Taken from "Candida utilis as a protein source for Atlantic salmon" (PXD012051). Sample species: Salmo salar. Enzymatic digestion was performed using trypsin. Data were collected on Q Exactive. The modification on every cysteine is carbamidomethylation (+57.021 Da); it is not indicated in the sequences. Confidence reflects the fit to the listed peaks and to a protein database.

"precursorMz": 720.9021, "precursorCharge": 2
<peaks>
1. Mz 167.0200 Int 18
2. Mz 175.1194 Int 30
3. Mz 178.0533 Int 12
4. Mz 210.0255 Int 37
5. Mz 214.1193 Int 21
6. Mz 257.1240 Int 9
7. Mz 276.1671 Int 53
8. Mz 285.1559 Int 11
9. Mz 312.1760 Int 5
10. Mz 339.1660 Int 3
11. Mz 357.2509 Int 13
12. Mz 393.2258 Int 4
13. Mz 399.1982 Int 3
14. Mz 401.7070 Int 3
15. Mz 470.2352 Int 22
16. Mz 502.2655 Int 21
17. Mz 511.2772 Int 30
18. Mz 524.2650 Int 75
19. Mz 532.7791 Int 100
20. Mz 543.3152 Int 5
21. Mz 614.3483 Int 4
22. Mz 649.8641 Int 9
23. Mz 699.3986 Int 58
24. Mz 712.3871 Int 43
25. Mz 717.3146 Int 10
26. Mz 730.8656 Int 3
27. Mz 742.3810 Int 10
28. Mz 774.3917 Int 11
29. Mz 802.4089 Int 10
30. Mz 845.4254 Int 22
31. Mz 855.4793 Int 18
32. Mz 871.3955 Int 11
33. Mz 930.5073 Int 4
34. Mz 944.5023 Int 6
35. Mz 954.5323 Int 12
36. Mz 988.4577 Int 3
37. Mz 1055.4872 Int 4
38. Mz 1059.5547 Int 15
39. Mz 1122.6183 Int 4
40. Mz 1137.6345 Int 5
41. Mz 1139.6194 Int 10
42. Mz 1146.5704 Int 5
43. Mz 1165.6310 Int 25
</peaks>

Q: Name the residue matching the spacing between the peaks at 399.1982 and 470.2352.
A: The residue mass of alanine (A) is 71.0371, which matches the gap of 71.0370.

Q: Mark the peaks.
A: 175.1194 y(1); 276.1671 y(2); 502.2655 y(4); 614.3483 y(11)++; 649.8641 y(12)++; 214.1193 b(2); 285.1559 b(3); 399.1982 b(4); 470.2352 b(5); 1165.6310 b(11); 742.3810 y(6)-NH3; 855.4793 y(7)-NH3; 954.5323 y(8)-NH3; 1139.6194 y(10)-NH3; 1137.6345 a(11); 712.3871 precursor-NH3++; 257.1240 internal AAN

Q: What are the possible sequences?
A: (+43.01)-VAANAVITRPETR (confidence 90%)

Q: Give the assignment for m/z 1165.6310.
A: The peak at m/z 1165.6310 is the ion b(11), which here means the first 11 residues (VAANAVITRPE), charge 1+.

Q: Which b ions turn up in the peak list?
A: b2, b3, b4, b5 and b11.

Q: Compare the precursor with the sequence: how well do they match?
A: Referenced to the computed m/z of 720.8995, the error is +3.6 ppm.

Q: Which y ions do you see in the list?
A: y1, y2, y4, y11 and y12.